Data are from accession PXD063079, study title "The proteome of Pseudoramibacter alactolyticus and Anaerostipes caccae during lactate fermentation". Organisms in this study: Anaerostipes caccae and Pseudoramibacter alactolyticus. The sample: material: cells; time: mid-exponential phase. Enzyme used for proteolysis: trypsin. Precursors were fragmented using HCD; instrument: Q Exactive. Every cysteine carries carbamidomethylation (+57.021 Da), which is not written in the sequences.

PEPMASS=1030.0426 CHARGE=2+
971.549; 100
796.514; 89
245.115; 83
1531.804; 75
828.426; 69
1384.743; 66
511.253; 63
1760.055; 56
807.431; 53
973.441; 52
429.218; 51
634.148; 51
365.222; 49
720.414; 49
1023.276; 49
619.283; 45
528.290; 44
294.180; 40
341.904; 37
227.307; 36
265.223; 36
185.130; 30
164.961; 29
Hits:
- M[+15.9949]PLAVFGLNEPDSIADLLK [60%]
Precursor neutral mass: 2058.071 Da
What each peak is: 365.222 b4-CH4SO | 429.218 b4 | 528.290 b5 | 807.431 y15-NH3^2 | 971.549 y9 | 1384.743 y13 | 1531.804 y14